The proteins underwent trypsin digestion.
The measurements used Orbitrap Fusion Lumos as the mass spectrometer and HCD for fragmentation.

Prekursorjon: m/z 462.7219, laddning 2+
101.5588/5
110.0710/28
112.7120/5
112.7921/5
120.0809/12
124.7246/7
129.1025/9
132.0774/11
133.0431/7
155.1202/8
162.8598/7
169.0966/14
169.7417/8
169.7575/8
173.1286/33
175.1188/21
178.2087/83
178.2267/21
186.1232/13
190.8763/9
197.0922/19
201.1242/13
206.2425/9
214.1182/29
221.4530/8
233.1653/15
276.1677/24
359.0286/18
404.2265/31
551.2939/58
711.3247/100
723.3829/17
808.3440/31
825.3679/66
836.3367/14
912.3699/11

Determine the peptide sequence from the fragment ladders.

The neutral mass calculated from the precursor m/z 462.7219 and charge 2+ is 923.429 Da.

The y ions, taken from the C-terminus, build up from water plus a proton (19.018):
y1 175.1188: +156.1010 = R
y2 276.1677: +101.0489 = T
y3 404.2265: +128.0588 = Q
y4 551.2939: +147.0674 = F
y5 711.3247: +160.0308 = C(+57.02)
y6 825.3679: +114.0432 = N
From: last y ion; to: whole peptide (MH+); difference: 99.07 = V

Peptide match VNC[+57.0215]FQTR; calc. mass 923.428 Da.

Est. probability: 99%
Fragment ions: 120.0809 F immonium; 133.0431 C(cam) immonium; 175.1188 y1+; 186.1232 a2+; 197.0922 b2-NH3+; 214.1182 b2+; 276.1677 y2+; 404.2265 y3+; 551.2939 y4+; 711.3247 y5+; 808.3440 y6-NH3+; 825.3679 y6+